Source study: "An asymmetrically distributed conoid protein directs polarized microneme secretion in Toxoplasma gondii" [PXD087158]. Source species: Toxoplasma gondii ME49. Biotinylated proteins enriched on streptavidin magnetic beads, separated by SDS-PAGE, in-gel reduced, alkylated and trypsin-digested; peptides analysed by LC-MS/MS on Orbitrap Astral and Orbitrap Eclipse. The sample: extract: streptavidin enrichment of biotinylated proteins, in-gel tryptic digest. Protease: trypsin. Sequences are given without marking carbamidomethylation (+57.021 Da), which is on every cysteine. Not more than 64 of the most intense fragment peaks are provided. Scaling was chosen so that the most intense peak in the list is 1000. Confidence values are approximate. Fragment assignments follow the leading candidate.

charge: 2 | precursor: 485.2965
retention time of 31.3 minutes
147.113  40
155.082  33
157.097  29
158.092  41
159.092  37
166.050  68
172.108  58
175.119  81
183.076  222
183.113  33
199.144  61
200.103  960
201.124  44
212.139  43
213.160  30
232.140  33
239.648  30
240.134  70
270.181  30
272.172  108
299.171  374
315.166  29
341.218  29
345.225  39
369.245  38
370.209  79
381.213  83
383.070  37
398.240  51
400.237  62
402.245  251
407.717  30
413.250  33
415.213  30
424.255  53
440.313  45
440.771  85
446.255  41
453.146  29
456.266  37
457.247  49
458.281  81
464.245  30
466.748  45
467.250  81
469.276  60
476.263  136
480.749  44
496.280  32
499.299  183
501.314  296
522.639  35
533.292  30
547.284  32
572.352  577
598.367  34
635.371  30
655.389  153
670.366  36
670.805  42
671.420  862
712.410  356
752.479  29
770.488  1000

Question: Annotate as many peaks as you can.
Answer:
| m/z | ion |
|---|---|
| 157.097 | int(VG) |
| 158.092 | y1-NH3 |
| 172.108 | a2 |
| 175.119 | y1 |
| 183.076 | b2-NH3 |
| 199.144 | int(VV) |
| 200.103 | b2 |
| 232.140 | y2 |
| 270.181 | int(VVA) |
| 299.171 | b3 |
| 341.218 | int(AVGL) |
| 345.225 | y3 |
| 381.213 | b4-NH3 |
| 398.240 | b4 |
| 402.245 | y4 |
| 469.276 | b5 |
| 501.314 | y5 |
| 572.352 | y6 |
| 671.420 | y7 |
| 770.488 | y8 |

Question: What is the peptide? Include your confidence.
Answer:
1. AQVVAVGLGR [99%]

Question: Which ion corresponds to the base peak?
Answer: At m/z 770.488: y8, corresponding to the last 8 residues (VVAVGLGR), charge 1+.

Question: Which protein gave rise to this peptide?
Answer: Chaperonin GroS protein (TGME49_273960, S8EZ13), residues 316 to 325.